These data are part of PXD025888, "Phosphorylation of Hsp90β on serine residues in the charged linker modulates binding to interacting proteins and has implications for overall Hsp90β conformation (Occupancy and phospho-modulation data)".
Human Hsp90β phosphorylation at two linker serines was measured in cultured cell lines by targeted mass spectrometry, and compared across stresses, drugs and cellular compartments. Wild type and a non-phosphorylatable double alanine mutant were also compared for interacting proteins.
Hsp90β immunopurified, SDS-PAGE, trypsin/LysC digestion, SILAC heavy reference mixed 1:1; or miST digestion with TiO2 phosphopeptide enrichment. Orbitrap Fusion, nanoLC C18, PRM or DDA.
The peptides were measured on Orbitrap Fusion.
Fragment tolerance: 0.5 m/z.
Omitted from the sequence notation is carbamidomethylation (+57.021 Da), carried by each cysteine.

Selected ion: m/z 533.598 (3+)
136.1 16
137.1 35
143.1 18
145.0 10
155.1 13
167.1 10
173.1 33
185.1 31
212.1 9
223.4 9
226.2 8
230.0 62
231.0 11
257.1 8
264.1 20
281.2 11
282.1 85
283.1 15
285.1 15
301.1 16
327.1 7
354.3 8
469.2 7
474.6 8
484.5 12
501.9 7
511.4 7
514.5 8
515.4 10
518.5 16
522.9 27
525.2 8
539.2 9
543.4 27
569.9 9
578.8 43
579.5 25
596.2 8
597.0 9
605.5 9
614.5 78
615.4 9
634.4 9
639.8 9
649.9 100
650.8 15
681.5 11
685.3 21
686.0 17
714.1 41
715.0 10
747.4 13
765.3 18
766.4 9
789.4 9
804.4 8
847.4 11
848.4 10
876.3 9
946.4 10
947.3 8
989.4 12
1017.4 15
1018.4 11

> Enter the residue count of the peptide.
Length: 16 residues.

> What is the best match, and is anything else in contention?
#1 DGGAAAAGPR[+10.0083]PEQEPR[+10.0083] (99%)

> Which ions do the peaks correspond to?
m/z 649.9: y12²⁺
m/z 282.1: y2
m/z 614.5: y11²⁺
m/z 230.0: b3
m/z 578.8: y10²⁺
m/z 714.1: y14²⁺
m/z 173.1: b2
m/z 185.1: y1
m/z 543.4: y9²⁺
m/z 685.3: y13²⁺
m/z 264.1: y2-H2O
m/z 765.3: y6
m/z 301.1: b4
m/z 145.0: a2
m/z 167.1: y1-H2O
m/z 766.4: y6 M+1
m/z 539.2: y4
m/z 569.9: y10-H2O²⁺
m/z 514.5: y8²⁺

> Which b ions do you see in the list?
b2, b3 and b4.

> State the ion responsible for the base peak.
m/z 649.9 is identified as y12²⁺, representing the last 12 residues (AAAGPRPEQEPR), charge 2+.

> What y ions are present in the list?
y1, y2, y4, y6, y8, y9, y10, y11, y12, y13 and y14.

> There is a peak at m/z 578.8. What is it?
Ion: y10²⁺. m/z: 578.8. Corresponds to the last 10 residues (AGPRPEQEPR), charge 2+.